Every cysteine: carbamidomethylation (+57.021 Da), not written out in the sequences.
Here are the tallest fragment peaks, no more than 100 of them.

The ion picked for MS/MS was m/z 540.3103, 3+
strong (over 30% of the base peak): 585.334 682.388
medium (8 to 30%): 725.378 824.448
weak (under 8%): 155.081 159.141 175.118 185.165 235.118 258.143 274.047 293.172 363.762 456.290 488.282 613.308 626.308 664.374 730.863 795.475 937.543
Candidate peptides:
- KDPLN[Deamidated]GVVLPPALER (confidence 0.90)
PTMs: deamidation on N5
Chemical formula: C73H123N19O22
Calculated mass: 1617.9090 Da
Matched intensity: 90%
Backbone bonds with an ion: 7 of 14
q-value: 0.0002
Protein: ATPase family AAA domain-containing protein 3 (atad-3, Q20748)
Protein's organism: Caenorhabditis elegans
Measured neutral mass: 1617.909 Da
Residues the ladder does not order: K1-G6, A12-E14
Explained peaks:
175.12: y(1)
293.17: y(5) 2+
488.28: y(4)
585.33: y(5)
626.31: b(6)
664.37: y(6)-H2O
682.39: y(6)
725.38: b(7)
795.48: y(7)
824.45: b(8)
937.54: b(9)

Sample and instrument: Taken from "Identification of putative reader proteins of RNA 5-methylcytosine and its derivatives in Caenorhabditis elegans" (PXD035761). Material from Caenorhabditis elegans was analysed. Sample conditions: material: whole worm lysate, RNA bait pulldown; time: gravid adult; medium: NGM plates with E. coli HB101. The digesting enzyme was trypsin. MS used: Q Exactive. Note that fragments of known charge are reported as if singly charged.